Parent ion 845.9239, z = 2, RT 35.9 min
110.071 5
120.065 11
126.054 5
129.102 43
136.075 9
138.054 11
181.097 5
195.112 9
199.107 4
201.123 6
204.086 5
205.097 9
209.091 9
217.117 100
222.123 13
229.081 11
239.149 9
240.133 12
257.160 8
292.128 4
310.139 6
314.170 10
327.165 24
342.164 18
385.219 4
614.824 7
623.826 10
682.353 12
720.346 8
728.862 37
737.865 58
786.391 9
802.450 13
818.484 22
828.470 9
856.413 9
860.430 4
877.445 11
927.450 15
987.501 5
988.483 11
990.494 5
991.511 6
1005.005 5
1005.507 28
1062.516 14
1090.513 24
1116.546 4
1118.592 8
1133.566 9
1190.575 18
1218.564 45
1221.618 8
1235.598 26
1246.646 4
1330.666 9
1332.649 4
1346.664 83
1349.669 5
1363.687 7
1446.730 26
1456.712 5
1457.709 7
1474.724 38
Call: [Acetyl]-ADIQTERAYQKQPT, 99%
Precursor mass error: +0.6 ppm
Explained intensity: 62%
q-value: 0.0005
Organism: Homo sapiens
Identified fragments: 120.065: y1, 217.117: y2, 1221.618: y10, 1349.669: y11, 229.081: b2, 342.164: b3, 856.413: b7, 927.450: b8, 1090.513: b9, 1218.564: b10, 1346.664: b11, 1474.724: b12, 737.865: b12++, 786.391: b13++, 199.107: y2-H2O, 327.165: y3-H2O, 1332.649: y11-NH3, 1456.712: b12-H2O, 1457.709: b12-NH3, 728.862: b12-H2O++, 314.170: a3, 1062.516: a9, 1190.575: a10, 1446.730: a12, 257.160: QK internal, 292.128: YQ internal, 385.219: QKQ internal, 136.075: Imm-Y

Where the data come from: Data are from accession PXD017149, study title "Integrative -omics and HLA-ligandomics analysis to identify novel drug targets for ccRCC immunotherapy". The sample was taken from Homo sapiens. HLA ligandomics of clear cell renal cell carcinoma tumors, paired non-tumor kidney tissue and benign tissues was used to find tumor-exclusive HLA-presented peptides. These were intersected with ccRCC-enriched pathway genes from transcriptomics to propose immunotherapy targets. Recorded for this sample: material: tumor tissue; clinical group: clear cell renal cell carcinoma; extract: HLA class II peptides (Tü39 and L243 immunoprecipitation). Digestion: none; peptides measured without protease treatment. Instrument = LTQ Orbitrap; fragmentation = HCD.